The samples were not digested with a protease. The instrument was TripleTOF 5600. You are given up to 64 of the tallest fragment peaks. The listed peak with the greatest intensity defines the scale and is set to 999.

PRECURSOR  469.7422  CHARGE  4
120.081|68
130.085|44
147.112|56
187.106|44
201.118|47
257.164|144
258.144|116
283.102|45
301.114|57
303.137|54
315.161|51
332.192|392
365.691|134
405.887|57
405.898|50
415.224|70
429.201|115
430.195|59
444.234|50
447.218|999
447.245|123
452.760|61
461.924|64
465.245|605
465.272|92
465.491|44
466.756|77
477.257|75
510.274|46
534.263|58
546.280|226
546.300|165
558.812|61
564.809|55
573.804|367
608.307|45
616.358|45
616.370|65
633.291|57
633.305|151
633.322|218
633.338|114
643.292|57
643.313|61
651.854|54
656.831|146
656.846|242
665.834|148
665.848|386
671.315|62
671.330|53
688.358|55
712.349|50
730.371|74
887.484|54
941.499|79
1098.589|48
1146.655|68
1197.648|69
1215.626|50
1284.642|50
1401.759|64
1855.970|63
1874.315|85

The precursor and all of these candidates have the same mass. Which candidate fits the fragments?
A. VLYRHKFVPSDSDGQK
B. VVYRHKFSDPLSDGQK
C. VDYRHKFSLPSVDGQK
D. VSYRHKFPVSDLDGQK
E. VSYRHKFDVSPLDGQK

Answer: C (VDYRHKFSLPSVDGQK). Matches (b and y ions) = 4 for A, 4 for B, 14 for C, 5 for D and 5 for E.

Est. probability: 99%
Labelled peaks:
imm F 120.081
y1-NH3 130.085
y1 147.112
a2 187.106
y2-NH3 258.144
DGQ internal 301.114
y3-NH3 315.161
y3 332.192
y7^2 365.691
b10^3 415.224
y4-NH3 430.195
b11^3 444.234
y4 447.218
precursor-H2O^4 465.245
precursor-NH3^4 465.491
b12^3 477.257
b4 534.263
y5 546.280
b9^2 573.804
y6 633.322
b11-H2O^2 656.846
b11^2 665.848
b5 671.330
y7 730.371